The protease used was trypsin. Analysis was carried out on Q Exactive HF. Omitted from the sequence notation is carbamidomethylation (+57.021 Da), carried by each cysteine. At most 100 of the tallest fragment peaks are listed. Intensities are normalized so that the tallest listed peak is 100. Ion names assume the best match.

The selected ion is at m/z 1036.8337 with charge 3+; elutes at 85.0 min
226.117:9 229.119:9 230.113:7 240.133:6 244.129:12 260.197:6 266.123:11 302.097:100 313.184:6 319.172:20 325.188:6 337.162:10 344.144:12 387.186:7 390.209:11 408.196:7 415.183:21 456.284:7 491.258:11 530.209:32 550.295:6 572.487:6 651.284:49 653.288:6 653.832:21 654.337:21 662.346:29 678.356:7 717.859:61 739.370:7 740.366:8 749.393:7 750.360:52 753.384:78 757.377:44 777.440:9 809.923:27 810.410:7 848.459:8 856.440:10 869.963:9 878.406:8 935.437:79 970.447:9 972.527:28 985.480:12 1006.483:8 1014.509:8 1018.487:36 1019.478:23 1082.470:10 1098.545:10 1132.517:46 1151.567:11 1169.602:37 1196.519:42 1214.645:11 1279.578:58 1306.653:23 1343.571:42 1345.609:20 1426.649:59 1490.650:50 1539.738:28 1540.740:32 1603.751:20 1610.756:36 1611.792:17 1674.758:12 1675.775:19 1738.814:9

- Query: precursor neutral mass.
  Applying (m/z − 1.00728) × 3 yields 3107.479 Da.

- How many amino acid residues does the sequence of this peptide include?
  28 residues.

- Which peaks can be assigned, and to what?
  - DL internal, 229.119
- TAG internal, 230.113
- DK internal, 244.129
- HQ internal, 266.123
- b3, 302.097
- QAL internal, 313.184
- y3, 319.172
- AHQ internal, 337.162
- DLD internal, 344.144
- a4, 387.186
- y4, 390.209
- AHQA internal, 408.196
- b4, 415.183
- LDKV internal, 456.284
- y5, 491.258
- b5, 530.209
- y6, 651.284
- b12^2, 653.832
- b12^2 isotope, 654.337
- b13^2, 717.859
- b7-18, 739.370
- y7, 750.360
- b14^2, 753.384
- b7, 757.377
- b15^2, 809.923
- b8, 856.440
- y8, 878.406
- y9, 935.437
- y17^2, 970.447
- b9, 985.480
- y10, 1082.470
- y11-64, 1132.517
- b11, 1169.602
- y11, 1196.519
- y12-64, 1279.578
- b12, 1306.653
- y12, 1343.571
- y13-64, 1426.649
- y13, 1490.650
- y14-64, 1539.738
- y14-64 isotope, 1540.740
- y14, 1603.751
- y15, 1674.758
- y15 isotope, 1675.775

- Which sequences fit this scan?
  DADLDKVVELAHQALFFNM(ox)GQVCTAGSR [99%]

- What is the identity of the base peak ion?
  m/z 302.097 is identified as b3, representing the first 3 residues (DAD), charge 1+.